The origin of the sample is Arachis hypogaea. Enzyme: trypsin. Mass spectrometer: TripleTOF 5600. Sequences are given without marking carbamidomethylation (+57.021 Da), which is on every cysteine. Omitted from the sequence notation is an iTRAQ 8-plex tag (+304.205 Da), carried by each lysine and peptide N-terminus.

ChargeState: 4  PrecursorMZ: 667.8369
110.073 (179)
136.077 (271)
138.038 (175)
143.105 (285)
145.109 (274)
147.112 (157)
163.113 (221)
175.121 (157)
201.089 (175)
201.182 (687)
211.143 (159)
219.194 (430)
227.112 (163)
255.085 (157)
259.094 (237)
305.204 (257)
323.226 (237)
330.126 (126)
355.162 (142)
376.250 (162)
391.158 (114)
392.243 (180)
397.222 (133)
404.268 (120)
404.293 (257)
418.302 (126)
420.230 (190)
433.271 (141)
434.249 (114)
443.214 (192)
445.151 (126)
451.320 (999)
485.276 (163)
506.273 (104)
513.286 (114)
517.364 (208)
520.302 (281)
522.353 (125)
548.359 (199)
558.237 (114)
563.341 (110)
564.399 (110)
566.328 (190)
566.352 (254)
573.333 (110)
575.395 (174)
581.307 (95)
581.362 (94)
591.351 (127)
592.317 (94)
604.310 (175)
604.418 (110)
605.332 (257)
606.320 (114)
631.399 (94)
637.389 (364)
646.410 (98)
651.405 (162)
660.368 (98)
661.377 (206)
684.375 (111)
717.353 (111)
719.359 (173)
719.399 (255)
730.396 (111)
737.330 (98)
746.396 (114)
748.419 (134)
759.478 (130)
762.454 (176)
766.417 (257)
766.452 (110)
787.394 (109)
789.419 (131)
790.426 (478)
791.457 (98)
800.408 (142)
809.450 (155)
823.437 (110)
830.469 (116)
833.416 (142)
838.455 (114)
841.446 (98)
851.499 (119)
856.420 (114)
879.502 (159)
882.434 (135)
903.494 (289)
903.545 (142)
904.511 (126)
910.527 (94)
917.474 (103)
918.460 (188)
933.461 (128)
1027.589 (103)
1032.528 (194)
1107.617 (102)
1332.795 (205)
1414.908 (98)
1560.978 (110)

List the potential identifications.
SQAQALEEALDVDDLEADK - 0.99

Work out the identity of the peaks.
451.320 [y(1)+], 566.352 [y(2)+], 637.389 [y(3)+], 766.417 [y(4)+], 879.502 [y(5)+], 392.243 [b(1)+], 520.302 [b(2)+], 591.351 [b(3)+], 719.399 [b(4)+], 790.426 [b(5)+], 748.419 [y(4)-H2O+], 573.333 [b(3)-H2O+], 563.341 [a(3)+], 443.214 [ALEE internal]

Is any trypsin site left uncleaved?
No.